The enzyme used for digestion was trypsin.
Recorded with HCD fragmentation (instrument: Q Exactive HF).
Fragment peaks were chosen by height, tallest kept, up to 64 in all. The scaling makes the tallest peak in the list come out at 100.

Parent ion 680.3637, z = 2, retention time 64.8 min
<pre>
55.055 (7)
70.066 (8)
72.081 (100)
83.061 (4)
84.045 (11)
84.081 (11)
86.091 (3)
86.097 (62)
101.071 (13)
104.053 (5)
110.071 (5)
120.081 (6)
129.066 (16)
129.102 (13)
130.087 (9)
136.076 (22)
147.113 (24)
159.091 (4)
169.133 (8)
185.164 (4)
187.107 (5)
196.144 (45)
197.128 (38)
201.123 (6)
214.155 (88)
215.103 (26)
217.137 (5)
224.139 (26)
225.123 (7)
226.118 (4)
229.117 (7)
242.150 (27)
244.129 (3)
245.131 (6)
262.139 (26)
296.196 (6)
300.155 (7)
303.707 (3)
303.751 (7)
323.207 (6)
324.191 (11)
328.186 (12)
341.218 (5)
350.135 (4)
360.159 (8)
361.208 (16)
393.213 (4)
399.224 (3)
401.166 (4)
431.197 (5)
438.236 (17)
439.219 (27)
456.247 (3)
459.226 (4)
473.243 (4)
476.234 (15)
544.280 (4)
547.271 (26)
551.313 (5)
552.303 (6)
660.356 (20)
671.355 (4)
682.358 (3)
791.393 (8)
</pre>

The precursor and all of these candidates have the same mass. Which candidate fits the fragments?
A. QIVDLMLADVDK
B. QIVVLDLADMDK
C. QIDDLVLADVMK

A, i.e. QIVDLMLADVDK. Totals of matched b and y ions: 10 for A, 4 for B and 2 for C.

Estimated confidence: confident
What each peak is: 147.113 y1, 262.139 y2, 361.208 y3, 476.234 y4, 547.271 y5, 660.356 y6, 791.393 y7, 242.150 b2, 341.218 b3, 456.247 b4, 129.102 y1-H2O, 130.087 y1-NH3, 244.129 y2-H2O, 224.139 b2-H2O, 225.123 b2-NH3, 323.207 b3-H2O, 324.191 b3-NH3, 438.236 b4-H2O, 439.219 b4-NH3, 551.313 b5-H2O, 552.303 b5-NH3, 682.358 b6-H2O, 101.071 a1, 214.155 a2, 671.355 precursor-H2O^2, 187.107 internal VD-CO, 201.123 internal DL-CO, 215.103 internal VD, 217.137 internal LM-CO, 229.117 internal DL, 245.131 internal LM, 300.155 internal LAD, 328.186 internal IVD, 360.159 internal DLM, 399.224 internal LADV, 401.166 internal ADVD, 431.197 internal MLAD, 459.226 internal VDLM, 473.243 internal DLML, 72.081 imm V, 84.045 imm Q-NH3, 84.081 imm K-NH3, 86.097 imm L/I, 104.053 imm M